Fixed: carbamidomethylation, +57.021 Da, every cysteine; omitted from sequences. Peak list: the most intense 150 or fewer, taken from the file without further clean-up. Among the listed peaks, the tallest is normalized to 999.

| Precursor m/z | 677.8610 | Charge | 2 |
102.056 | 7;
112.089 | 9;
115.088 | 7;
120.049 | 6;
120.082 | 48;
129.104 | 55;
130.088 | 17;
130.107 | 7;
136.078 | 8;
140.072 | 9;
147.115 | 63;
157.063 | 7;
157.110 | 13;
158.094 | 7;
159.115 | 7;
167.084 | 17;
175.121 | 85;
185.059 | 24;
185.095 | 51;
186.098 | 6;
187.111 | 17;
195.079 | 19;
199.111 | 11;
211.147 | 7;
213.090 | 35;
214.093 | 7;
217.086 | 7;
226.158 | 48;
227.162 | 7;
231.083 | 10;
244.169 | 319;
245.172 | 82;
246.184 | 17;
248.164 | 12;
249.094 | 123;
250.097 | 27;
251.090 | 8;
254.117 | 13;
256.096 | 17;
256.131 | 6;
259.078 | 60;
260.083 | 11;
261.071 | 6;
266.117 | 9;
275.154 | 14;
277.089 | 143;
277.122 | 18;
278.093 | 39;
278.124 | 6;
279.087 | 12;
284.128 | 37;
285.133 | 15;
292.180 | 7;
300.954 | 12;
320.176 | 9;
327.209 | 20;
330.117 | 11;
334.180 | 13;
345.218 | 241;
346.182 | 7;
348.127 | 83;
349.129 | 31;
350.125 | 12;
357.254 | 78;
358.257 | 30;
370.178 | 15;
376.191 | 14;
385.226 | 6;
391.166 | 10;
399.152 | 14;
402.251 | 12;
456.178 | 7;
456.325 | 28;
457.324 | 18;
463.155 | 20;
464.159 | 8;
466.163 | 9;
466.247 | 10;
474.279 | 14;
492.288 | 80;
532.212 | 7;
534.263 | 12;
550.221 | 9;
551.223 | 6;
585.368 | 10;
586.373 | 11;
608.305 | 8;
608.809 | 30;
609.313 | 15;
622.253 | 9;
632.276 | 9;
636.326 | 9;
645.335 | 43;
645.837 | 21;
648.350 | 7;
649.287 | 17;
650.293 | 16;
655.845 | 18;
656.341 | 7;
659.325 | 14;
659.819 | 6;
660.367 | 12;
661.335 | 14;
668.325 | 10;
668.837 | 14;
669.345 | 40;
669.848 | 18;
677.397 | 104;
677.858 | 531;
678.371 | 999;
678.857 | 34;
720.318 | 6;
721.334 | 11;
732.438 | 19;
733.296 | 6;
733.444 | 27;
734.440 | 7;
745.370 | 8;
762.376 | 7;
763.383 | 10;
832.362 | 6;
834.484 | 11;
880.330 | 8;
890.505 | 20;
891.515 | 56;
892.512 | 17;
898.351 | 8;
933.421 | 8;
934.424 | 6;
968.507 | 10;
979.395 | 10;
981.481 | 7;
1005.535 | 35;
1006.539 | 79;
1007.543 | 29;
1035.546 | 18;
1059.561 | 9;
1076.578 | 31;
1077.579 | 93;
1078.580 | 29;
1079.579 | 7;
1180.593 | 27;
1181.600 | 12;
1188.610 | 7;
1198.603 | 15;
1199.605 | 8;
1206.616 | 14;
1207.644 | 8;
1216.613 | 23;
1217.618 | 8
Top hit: RYPFVGFTPDR
Estimated confidence: 90%
Chemical formula: C64H91N17O16 | Theoretical neutral mass: 1353.6830 Da | Bonds covered: 4 of 10 | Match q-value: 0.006 | Precursor neutral mass: 1353.707 Da
Assignments: Imm-R-NH3 (112.089) | Imm-F (120.082) | Imm-Y (136.078) | y1-H2O (157.110) | y1-NH3 (158.094) | y1 (175.121) | a2 (292.180) | b2 (320.176) | y3-NH3 (370.178) | precursor-NH3++ (669.345) | precursor-NH3++ 13C (669.848) | precursor++ (677.858) | b8 (968.507) | y9 (1035.546) | b10 (1180.593) | b10 13C (1181.600) | y10 (1198.603) | y10 13C (1199.605)

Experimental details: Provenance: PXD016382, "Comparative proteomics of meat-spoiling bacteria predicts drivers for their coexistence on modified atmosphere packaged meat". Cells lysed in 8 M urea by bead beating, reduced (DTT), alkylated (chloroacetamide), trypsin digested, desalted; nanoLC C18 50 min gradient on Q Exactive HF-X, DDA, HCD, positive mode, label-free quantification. The sample: material: bacterial cells; medium: meat simulation medium; time: exponential growth phase. Enzyme: trypsin. Spectra were recorded on Q Exactive HF-X using HCD fragmentation.